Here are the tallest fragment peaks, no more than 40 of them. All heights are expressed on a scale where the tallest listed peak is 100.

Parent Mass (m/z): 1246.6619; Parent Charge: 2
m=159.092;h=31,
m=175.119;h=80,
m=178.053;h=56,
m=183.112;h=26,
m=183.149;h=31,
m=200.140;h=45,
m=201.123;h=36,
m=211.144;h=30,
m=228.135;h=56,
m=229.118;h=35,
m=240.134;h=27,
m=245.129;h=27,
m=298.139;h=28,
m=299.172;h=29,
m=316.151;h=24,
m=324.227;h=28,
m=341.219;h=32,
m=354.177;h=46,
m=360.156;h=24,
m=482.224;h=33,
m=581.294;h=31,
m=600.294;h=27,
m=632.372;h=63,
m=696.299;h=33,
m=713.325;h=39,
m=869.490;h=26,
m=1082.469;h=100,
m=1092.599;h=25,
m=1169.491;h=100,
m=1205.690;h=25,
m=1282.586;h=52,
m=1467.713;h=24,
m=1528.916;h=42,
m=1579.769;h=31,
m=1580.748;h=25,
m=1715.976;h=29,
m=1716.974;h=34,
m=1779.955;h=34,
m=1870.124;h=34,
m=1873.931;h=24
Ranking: no peptide assigned

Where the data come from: The enzyme used for digestion was trypsin. Acquisition was done on Q Exactive.